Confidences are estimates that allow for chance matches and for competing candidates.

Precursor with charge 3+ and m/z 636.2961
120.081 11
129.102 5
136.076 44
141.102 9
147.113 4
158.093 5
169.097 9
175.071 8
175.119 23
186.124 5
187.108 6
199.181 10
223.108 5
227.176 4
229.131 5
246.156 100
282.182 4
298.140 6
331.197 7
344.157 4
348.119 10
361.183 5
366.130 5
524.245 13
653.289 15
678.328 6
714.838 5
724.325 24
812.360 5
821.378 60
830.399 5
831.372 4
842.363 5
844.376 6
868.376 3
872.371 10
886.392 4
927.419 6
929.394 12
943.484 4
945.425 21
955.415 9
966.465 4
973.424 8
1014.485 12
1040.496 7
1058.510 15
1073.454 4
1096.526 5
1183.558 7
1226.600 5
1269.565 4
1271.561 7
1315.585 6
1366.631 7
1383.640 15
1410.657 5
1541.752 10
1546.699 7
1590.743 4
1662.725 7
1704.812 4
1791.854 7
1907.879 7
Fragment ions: 246.156 [y2], 821.378 [y7], 136.076 [imm Y], 724.325 [y6], 175.119 [y1], 945.425 [a8], 1383.640 [b12], 653.289 [y5], 524.245 [y4], 199.181 [int(LI-CO)], 1541.752 [y13], 872.371 [b7], 348.119 [b3-H2O], 169.097 [int(PA)], 141.102 [int(PA-CO)], 955.415 [b8-H2O], 973.424 [b8], 175.071 [a2], 1183.558 [b10], 1546.699 [b13], 1791.854 [y15], 1315.585 [y11], 298.140 [int(PAE)], 844.376 [a7], 714.838 [y12++], 229.131 [y2-NH3], 361.183 [y3], 158.093 [y1-NH3], 1410.657 [y12-H2O], 366.130 [b3], 1704.812 [y14], 227.176 [int(LI)], 282.182 [int(LPA)], 344.157 [y3-NH3]
ID: DSYLILETLPAEYDAR with a calcium ion in place of two protons (+37.947 Da) (unlocalised) [strong]
Measured neutral mass: 1905.866 Da

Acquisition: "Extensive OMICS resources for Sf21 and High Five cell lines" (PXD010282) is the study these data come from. Species listed for the study: Spodoptera frugiperda and Trichoplusia ni. Cell pellets lysed by sonication in RapiGest, reduced/alkylated, TCA precipitated, LysC/trypsin digested, HLB desalted, offline high-pH RP fractionation into 10 pooled fractions; nanoLC-MS/MS DDA HCD on Orbitrap Fusion Lumos. Conditions of this sample: strain: Sf21; material: cells; extract: tryptic peptides, high pH reversed-phase prefractionated; method: MaxQuant Andromeda peak list, HCD FTMS. The peptides result from digestion with trypsin. Fragments with a clear isotope pattern were recalculated as singly charged ions.